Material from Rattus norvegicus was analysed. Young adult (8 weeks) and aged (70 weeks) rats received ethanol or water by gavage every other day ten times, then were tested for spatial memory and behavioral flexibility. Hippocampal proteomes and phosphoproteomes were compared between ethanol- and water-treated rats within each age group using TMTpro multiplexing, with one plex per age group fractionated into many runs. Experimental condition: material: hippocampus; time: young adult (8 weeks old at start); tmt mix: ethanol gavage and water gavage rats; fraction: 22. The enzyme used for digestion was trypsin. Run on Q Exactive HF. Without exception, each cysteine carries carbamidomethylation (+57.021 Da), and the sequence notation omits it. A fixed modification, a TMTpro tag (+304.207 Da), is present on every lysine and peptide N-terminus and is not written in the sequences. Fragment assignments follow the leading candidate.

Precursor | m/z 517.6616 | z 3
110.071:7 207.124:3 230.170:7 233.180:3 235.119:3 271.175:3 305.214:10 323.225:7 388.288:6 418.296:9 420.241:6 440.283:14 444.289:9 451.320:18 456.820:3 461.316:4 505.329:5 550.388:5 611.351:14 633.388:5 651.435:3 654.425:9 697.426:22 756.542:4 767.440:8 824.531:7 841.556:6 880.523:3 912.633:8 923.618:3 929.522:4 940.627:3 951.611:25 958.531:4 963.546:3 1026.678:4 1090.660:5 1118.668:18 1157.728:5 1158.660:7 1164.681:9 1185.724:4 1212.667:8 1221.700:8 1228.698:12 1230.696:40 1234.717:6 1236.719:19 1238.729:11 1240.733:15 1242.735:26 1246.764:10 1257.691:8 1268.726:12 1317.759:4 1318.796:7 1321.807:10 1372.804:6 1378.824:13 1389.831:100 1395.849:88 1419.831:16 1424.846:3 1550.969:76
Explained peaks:
271.175  b2-NH3²⁺
305.214  whole tag
451.320  y1
461.316  b1
611.351  y2
654.425  b3-NH3
767.440  y4
824.531  b5-NH3
841.556  b5
880.523  y5
912.633  a6
940.627  b6
1090.660  y7
1550.969  parent
Top candidate: RPLLGVCK
Est. probability: 90%
PTMs: only the fixed ones; Chemical formula: C57[13C]14H125N15[15N]4O16S; Calculated monoisotopic mass: 1549.9623 Da; Mass error: +0.4 ppm; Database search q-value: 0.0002; Precursor neutral mass: 1549.963 Da; Residues whose order the peaks leave open: P2-L3